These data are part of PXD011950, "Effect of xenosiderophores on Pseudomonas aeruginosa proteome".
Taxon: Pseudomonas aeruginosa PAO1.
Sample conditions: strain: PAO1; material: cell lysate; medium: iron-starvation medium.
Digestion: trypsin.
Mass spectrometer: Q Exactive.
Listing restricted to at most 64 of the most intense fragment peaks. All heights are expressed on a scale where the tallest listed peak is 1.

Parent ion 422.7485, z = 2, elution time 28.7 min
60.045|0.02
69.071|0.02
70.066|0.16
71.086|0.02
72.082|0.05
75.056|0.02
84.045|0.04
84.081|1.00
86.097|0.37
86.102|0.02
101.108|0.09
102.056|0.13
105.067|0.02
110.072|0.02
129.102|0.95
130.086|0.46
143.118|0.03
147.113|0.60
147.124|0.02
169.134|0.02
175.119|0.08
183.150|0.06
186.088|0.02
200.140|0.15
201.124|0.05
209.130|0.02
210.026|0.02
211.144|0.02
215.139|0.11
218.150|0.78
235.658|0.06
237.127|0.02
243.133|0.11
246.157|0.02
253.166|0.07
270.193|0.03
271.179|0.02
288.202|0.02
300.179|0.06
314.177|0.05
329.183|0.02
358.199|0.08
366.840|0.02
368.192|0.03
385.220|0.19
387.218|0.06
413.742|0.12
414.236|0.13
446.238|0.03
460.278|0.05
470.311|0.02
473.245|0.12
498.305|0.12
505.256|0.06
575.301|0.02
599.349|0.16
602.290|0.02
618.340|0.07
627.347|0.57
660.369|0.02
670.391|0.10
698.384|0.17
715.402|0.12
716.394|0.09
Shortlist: {"IRDIEAK": "firm"}
Mods: none
Chemical formula: C36H65N11O12
Theoretical neutral mass: 843.4814 Da
Precursor mass error: +1.2 ppm
Matched intensity: 81%
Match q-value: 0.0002
Taxon: Pseudomonas aeruginosa
Neutral mass: 843.482 Da
Fragment annotation:
y1 +K 147.113
y2 +A 218.150
y4 +IE 460.278
y5 +D 575.301
b2 +IR 270.193
b3 +D 385.220
b4 +I 498.305
b5 +E 627.347
b5^2 314.177
b6 +A 698.384
y1-H2O 129.102
y1-NH3 130.086
y2-H2O 200.140
y2-NH3 201.124
y3-H2O 329.183
b2-NH3 253.166
b3-NH3 368.192
a4 470.311
a5 599.349
a6 670.391
precursor-H2O^2 413.742
precursor-NH3^2 414.236
IE-CO internal 215.139
IE internal 243.133
imm E-H2O 84.045
imm K-NH3 84.081
imm L/I 86.097
imm K 101.108
imm E 102.056